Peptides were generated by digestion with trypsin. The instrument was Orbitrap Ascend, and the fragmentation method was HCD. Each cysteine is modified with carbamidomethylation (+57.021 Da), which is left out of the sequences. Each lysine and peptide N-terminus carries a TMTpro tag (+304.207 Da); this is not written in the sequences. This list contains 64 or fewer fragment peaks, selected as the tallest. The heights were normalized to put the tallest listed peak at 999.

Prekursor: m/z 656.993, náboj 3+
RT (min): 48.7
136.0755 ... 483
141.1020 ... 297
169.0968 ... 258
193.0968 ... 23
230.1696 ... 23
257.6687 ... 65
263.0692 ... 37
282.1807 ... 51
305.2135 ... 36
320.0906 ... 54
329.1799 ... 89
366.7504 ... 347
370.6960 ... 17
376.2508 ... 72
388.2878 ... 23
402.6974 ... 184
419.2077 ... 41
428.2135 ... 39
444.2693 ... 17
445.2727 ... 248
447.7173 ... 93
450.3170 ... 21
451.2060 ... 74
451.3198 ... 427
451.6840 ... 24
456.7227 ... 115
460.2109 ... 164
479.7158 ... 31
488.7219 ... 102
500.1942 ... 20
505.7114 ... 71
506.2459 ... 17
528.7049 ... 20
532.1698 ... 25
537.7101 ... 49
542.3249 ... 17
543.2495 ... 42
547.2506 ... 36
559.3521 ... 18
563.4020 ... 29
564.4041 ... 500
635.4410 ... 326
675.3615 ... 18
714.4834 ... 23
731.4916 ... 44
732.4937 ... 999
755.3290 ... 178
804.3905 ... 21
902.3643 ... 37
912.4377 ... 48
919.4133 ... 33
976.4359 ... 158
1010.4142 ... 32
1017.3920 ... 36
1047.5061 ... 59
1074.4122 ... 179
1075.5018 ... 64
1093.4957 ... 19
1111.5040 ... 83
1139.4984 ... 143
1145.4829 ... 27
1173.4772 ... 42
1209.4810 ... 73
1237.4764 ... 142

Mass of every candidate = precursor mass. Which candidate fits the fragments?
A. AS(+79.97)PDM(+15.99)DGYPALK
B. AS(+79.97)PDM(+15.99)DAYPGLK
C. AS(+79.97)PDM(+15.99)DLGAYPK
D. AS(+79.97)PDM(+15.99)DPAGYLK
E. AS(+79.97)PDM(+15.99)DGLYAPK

A fits best. Per candidate, the matched b and y ions number 12 for A, 7 for B, 6 for C, 7 for D and 7 for E.

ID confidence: 99%
Fragment annotation: {"136.0755": "Y immonium", "141.1020": "internal PA-CO", "169.0968": "internal PA", "263.0692": "internal DM(+15.99)", "282.1807": "internal PAL", "305.2135": "intact tag", "320.0906": "internal M(+15.99)DG", "366.7504": "y4++", "376.2508": "b1", "445.2727": "b2-H3PO4", "451.3198": "y1", "532.1698": "internal PDM(+15.99)DG", "542.3249": "b3-H3PO4", "543.2495": "b2", "564.4041": "y2", "635.4410": "y3", "714.4834": "y4-H2O", "732.4937": "y4", "755.3290": "b4", "804.3905": "b5-H3PO4", "902.3643": "b5", "919.4133": "b6-H3PO4", "976.4359": "b7-H3PO4", "1010.4142": "b7-CH4SO", "1017.3920": "b6", "1074.4122": "b7", "1139.4984": "b8-H3PO4", "1173.4772": "b8-CH4SO", "1209.4810": "a8", "1237.4764": "b8"}